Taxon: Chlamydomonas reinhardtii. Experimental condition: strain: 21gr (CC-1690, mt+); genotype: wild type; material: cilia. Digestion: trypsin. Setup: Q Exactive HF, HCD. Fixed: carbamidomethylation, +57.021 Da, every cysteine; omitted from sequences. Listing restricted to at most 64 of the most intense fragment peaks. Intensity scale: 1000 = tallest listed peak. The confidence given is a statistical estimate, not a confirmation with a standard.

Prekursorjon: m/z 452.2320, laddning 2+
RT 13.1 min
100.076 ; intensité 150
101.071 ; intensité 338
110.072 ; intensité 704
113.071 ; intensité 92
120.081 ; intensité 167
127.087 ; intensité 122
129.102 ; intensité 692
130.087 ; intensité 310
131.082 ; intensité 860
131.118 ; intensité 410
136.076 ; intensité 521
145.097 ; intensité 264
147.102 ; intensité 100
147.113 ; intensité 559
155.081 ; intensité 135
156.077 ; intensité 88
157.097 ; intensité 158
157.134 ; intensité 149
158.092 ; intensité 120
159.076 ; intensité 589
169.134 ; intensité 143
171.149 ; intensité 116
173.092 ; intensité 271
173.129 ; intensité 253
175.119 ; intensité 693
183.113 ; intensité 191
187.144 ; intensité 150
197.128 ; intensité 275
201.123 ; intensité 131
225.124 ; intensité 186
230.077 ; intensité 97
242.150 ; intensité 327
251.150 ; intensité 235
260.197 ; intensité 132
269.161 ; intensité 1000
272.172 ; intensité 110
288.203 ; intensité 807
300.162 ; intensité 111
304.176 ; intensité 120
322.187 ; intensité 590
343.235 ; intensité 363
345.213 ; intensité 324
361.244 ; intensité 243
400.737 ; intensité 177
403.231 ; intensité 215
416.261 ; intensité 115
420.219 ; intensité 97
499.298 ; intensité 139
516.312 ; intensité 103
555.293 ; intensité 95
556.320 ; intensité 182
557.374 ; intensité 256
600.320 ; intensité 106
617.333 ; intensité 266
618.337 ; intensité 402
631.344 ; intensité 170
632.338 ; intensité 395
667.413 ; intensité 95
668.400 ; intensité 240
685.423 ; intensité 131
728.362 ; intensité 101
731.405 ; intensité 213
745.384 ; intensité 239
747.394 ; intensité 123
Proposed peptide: SANDIDIR
Estimated confidence: 99%
Next best: none close
PTMs: none
Molecular formula: C36H62N12O15
Calculated mass: 902.4458 Da
Precursor mass error: +4.1 ppm
Bond coverage: 6 of 7
Peaks accounted for:
100.076 ; intensité 150 [?]
101.071 ; intensité 338 [?]
110.072 ; intensité 704 [?]
113.071 ; intensité 92 [?]
120.081 ; intensité 167 [?]
127.087 ; intensité 122 [?]
129.102 ; intensité 692 [?]
130.087 ; intensité 310 [?]
131.082 ; intensité 860 [a2+]
131.118 ; intensité 410 [?]
136.076 ; intensité 521 [?]
145.097 ; intensité 264 [?]
147.102 ; intensité 100 [?]
147.113 ; intensité 559 [?]
155.081 ; intensité 135 [?]
156.077 ; intensité 88 [?]
157.097 ; intensité 158 [?]
157.134 ; intensité 149 [?]
158.092 ; intensité 120 [y1-NH3+]
159.076 ; intensité 589 [b2+]
169.134 ; intensité 143 [?]
171.149 ; intensité 116 [?]
173.092 ; intensité 271 [?]
173.129 ; intensité 253 [?]
175.119 ; intensité 693 [y1+]
183.113 ; intensité 191 [?]
187.144 ; intensité 150 [?]
197.128 ; intensité 275 [?]
201.123 ; intensité 131 [?]
225.124 ; intensité 186 [?]
230.077 ; intensité 97 [?]
242.150 ; intensité 327 [?]
251.150 ; intensité 235 [?]
260.197 ; intensité 132 [?]
269.161 ; intensité 1000 [?]
272.172 ; intensité 110 [?]
288.203 ; intensité 807 [y2+]
300.162 ; intensité 111 [?]
304.176 ; intensité 120 [?]
322.187 ; intensité 590 [?]
343.235 ; intensité 363 [?]
345.213 ; intensité 324 [?]
361.244 ; intensité 243 [?]
400.737 ; intensité 177 [?]
403.231 ; intensité 215 [y3+]
416.261 ; intensité 115 [?]
420.219 ; intensité 97 [?]
499.298 ; intensité 139 [?]
516.312 ; intensité 103 [y4+]
555.293 ; intensité 95 [?]
556.320 ; intensité 182 [?]
557.374 ; intensité 256 [?]
600.320 ; intensité 106 [?]
617.333 ; intensité 266 [?]
618.337 ; intensité 402 [?]
631.344 ; intensité 170 [y5+]
632.338 ; intensité 395 [?]
667.413 ; intensité 95 [?]
668.400 ; intensité 240 [?]
685.423 ; intensité 131 [?]
728.362 ; intensité 101 [y6-NH3+]
731.405 ; intensité 213 [?]
745.384 ; intensité 239 [y6+]
747.394 ; intensité 123 [?]